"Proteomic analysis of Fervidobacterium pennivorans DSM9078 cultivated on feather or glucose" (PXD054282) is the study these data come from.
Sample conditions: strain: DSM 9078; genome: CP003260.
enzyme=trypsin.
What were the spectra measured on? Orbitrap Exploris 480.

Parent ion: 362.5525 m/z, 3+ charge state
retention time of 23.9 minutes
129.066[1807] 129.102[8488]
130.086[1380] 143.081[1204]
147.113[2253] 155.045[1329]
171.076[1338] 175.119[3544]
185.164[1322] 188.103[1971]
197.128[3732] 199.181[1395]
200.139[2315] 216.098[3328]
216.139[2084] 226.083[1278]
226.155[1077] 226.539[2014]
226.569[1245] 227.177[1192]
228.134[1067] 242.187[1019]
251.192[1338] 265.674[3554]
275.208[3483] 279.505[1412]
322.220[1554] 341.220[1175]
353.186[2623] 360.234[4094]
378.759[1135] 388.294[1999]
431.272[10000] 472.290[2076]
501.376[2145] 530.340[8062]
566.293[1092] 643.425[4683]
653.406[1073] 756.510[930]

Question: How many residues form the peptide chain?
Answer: 10 residues in total.

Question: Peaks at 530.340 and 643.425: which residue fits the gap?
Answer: For a gap of 113.085, the match is leucine or isoleucine (L/I), with residue mass 113.084.

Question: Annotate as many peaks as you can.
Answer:
- y1 +R, 175.119
- y3 +GK, 360.234
- y4 +A, 431.272
- y4++, 216.139
- y5 +V, 530.340
- y5++, 265.674
- y6 +L, 643.425
- y6++, 322.220
- y7 +L, 756.510
- y7++, 378.759
- b2 +NT, 216.098
- a2, 188.103
- internal AG, 129.066
- internal LL-CO, 199.181
- internal NL-CO, 200.139
- internal LL, 227.177
- internal NL, 228.134
- internal NLL, 341.220

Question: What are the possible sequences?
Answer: {"NTNLLVAGKR": "almost certain, 99%"}

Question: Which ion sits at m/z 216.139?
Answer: m/z 216.139 is y4++: the last 4 residues (AGKR), charge 2+.

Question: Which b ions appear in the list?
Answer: b2.

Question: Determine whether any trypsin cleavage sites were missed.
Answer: 1; cleavage was missed after K9.

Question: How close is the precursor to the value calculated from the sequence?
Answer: m/z (calc) = 362.5524; error = +0.3 ppm.